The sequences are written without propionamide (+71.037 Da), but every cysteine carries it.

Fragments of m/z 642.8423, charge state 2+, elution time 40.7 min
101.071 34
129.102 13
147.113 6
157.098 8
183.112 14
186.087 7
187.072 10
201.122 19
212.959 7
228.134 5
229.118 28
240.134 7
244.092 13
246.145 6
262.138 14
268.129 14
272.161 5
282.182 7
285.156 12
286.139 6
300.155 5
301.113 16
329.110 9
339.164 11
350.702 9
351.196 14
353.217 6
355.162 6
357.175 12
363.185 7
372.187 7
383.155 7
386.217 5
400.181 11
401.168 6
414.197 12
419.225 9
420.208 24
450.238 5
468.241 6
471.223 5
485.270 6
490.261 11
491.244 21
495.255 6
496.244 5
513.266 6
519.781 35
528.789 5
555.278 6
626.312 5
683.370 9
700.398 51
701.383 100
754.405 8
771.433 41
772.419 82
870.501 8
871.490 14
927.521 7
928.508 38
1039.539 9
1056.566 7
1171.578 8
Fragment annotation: 147.113 [y1 +K], 262.138 [y2 +N[Deamidated]], 363.185 [y3 +T], 420.208 [y4 +G], 491.244 [y5 +A], 701.383 [y7 +PL], 351.196 [y7++], 772.419 [y8 +A], 871.490 [y9 +V], 928.508 [y10 +G], 1056.566 [y11 +Q], 528.789 [y11++], 229.118 [b2 +LD], 357.175 [b3 +Q], 414.197 [b4 +G], 513.266 [b5 +V], 129.102 [y1-H2O], 683.370 [y7-H2O], 754.405 [y8-H2O], 1039.539 [y11-NH3], 519.781 [y11-H2O++], 339.164 [b3-H2O], 495.255 [b5-H2O], 496.244 [b5-NH3], 201.122 [a2], 485.270 [a5], 157.098 [int. GV], 186.087 [int. QG], 228.134 [int. GVA], 244.092 [int. DQ], 282.182 [int. APL], 285.156 [int. QGV], 301.113 [int. DQG], 353.217 [int. APLA], 400.181 [int. DQGV], 555.278 [int. PLAGTN[Deamidated]], 101.071 [imm. Q]
Top hit: LDQGVAPLAGTN[Deamidated]K
Certainty: high
PTMs: deamidation on N12 | Precursor mass error: -1.6 ppm | Explained intensity: 70% | Bonds covered: 10 of 12 | Protein: Fructose-bisphosphate aldolase B (ALDOB, Q3T0S5) | Location: 109-121 | Species: Bos taurus | Observed mass: 1283.670 Da | Order not fixed by the main ion series: L1-D2, P7-L8

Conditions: Origin (species): Bos taurus. Conditions of this sample: strain: German Holstein; material: kidney cortex and medulla; medium: total mixed ration, 15% crude protein. The digesting enzyme was trypsin. MS/MS acquired on Q Exactive HF.